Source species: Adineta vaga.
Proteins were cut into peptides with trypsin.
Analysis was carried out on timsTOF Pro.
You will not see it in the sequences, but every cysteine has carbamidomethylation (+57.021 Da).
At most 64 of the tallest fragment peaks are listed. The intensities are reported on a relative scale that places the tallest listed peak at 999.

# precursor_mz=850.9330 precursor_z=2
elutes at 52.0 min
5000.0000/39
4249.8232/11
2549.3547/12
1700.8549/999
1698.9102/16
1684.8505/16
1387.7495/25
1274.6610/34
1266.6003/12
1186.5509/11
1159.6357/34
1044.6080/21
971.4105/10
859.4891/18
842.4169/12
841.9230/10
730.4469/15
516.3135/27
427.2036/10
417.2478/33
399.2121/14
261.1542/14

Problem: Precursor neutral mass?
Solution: 1699.851 Da, found by subtracting 1.00728 from the m/z and multiplying the difference by 2.

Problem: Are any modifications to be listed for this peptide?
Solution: Yes, record cyclisation to pyroglutamate on the N-terminus.

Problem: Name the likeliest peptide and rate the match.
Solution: (pyro)-QAMIDDGKETIVGVNK (prob. 99%)

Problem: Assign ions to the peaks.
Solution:
- 1700.85: precursor+
- 1274.66: y12+
- 1159.64: y11+
- 417.25: y4+
- 516.31: y5+
- 1387.75: y13+
- 1044.61: y10+
- 859.49: y8+
- 730.45: y7+
- 261.15: y2+
- 1266.60: b12-H2O+
- 842.42: precursor-NH3++
- 841.92: precursor-H2O++
- 971.41: b9+
- 427.20: b4+

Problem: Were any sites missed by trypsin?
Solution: Missed cleavage count: 1; located after K8.

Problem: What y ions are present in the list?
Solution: y2, y4, y5, y7, y8, y10, y11, y12 and y13.

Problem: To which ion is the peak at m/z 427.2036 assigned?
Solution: m/z 427.2036 = b4+; the first 4 residues (QAMI), charge 1+.

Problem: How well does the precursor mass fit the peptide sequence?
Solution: m/z calculated: 850.9298. Resulting error: +3.7 ppm.